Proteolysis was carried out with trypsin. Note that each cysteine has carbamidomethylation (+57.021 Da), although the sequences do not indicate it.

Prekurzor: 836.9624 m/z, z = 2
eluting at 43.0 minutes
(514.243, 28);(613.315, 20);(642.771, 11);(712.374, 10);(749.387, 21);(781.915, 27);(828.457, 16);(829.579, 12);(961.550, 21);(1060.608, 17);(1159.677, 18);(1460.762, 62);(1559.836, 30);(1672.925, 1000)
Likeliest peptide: IVEGDVVVIRYEGPK [0.90]
Modified residues: none
Molecular formula: C76H125N19O23
Monoisotopic mass: 1671.9196 Da
Precursor mass error: -5.6 ppm
Share of listed intensity explained: 96%
Backbone bonds with an ion: 6 of 14
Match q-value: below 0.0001
Ions assigned:
514.24  b5
613.32  b6
712.37  b7
749.39  y6
828.46  precursor-NH3++
961.55  y8
1060.61  y9
1159.68  y10
1460.76  y13
1559.84  y14
1672.93  precursor